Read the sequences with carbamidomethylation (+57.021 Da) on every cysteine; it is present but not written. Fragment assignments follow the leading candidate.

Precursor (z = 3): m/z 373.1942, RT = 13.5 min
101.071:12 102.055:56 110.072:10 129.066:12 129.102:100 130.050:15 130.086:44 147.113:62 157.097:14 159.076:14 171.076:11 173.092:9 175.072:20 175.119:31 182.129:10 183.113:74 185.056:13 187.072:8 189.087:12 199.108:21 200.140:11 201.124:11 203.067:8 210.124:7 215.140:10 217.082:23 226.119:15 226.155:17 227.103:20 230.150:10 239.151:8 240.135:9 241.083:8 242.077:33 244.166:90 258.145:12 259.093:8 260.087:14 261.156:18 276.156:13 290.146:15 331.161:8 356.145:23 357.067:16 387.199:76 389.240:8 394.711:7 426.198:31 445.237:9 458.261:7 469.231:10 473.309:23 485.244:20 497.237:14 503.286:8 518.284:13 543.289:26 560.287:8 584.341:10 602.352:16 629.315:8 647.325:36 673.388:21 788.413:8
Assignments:
101.071	a1
102.055	imm. E
129.102	y1-H2O
130.086	y1-NH3
147.113	y1
200.140	a2
210.124	b2-H2O
226.155	y2-H2O
244.166	y2
394.711	y7++
426.198	b4-H2O
445.237	y8++
473.309	y4
497.237	b5-H2O
584.341	y5-H2O
602.352	y5
673.388	y6
788.413	y7
Peptide: QVTDAETKPK isolated at M+1 [75%]; Q(+0.98)VTDAETKPK [10%]
The 1 Da shift has two readings: isotope or deamidation.
Protein: Mitotic checkpoint protein BUB3 (BUB3, O43684); Protein positions: 315-324; Neutral mass: 1116.561 Da (M+1 peak)

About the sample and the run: The sample was sourced from Homo sapiens. The sample: material: saliva; clinical group: healthy; fraction: 8. Proteins were subjected to digestion with trypsin. Fragmentation technique: HCD.